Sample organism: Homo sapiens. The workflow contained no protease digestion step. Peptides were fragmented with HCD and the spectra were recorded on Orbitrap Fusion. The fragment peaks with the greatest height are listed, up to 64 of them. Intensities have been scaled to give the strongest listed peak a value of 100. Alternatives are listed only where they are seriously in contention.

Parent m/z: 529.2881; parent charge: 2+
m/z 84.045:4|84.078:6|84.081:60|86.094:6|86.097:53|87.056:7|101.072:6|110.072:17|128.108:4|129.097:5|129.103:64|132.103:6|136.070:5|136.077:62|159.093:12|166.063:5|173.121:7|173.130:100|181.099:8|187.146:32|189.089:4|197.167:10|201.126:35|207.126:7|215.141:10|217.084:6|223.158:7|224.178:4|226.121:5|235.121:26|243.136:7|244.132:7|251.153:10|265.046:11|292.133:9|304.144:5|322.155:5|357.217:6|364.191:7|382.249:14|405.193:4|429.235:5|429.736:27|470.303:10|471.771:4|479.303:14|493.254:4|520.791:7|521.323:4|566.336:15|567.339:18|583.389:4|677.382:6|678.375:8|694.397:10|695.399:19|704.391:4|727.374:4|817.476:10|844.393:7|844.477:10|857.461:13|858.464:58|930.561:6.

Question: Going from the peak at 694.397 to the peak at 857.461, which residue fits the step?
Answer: That is a gap of 163.064, so it matches tyrosine (Y) (residue mass 163.063).

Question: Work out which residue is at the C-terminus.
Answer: L/I, that is, leucine or isoleucine.

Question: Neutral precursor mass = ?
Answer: The neutral mass is 1056.562 Da, from (m/z − 1.00728) × 2.

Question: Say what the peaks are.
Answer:
- y1, 132.10
- y3, 382.25
- y4, 479.30
- y5, 566.34
- y6, 694.40
- y7, 857.46
- y7^2, 429.24
- b2, 201.13
- b3, 364.19
- a2, 173.13
- SPH-H2O internal, 304.14
- SPH internal, 322.16
- imm. Q-NH3, 84.05
- imm. L/I, 86.10
- imm. Q, 101.07
- imm. H, 110.07
- imm. Y, 136.08

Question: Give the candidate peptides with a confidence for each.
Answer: SLYQSPHLL (99%)

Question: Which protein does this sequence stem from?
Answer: Ras-associating and dilute domain-containing protein (RADIL, Q96JH8), residues 244 to 252.

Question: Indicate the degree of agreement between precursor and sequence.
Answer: Using the theoretical m/z of 529.2875, one obtains an error of +1.2 ppm.

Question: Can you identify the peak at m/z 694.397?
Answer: m/z 694.397 is identified as y6, representing the last 6 residues (QSPHLL), charge 1+.

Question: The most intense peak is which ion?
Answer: That's a2 at m/z 173.130, in other words the first 2 residues (SL), charge 1+, minus CO.